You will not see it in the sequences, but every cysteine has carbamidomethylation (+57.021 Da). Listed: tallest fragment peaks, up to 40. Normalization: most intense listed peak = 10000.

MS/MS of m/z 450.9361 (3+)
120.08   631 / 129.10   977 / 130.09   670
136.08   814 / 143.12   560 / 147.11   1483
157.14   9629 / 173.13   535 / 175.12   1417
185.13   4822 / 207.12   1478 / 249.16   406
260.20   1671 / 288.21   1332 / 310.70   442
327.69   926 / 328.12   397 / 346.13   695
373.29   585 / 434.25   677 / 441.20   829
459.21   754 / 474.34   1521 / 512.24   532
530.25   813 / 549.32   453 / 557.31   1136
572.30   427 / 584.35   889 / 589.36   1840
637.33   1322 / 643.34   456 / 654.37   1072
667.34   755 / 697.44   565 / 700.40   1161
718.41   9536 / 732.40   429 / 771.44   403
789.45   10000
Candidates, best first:
1) KQIDVIPPGDIR (0.90)
Mods: none | Formula: C60H103N17O18 | Monoisotopic mass: 1349.7667 Da | Error: +14.6 ppm | Matched intensity: 12% | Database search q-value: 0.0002 | Protein: Gluconeogenesis factor (mgfK, A0A291KGG2) | Taxon: Brochothrix thermosphacta | Precursor neutral mass: 1349.786 Da
Ions assigned: 120.08 b2-H2O^2, 175.12 y1, 288.21 y2, 327.69 y6^2, 557.31 y5, 584.35 b5, 654.37 y6, 697.44 b6
Likely interfering peptide: LAEDTLLK, 2+, precursor 451.77. Ions: 147.11 y1, 185.13 b2, 260.20 y2, 373.29 y3, 474.34 y4, 530.25 b5, 589.36 y5, 643.34 b6, 718.41 y6, 789.45 y7

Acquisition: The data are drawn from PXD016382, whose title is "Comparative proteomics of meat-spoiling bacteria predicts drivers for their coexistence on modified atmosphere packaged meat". Sample conditions: material: bacterial cells; medium: meat simulation medium; time: exponential growth phase. The proteins underwent trypsin digestion. Data were collected with HCD fragmentation on Q Exactive HF-X.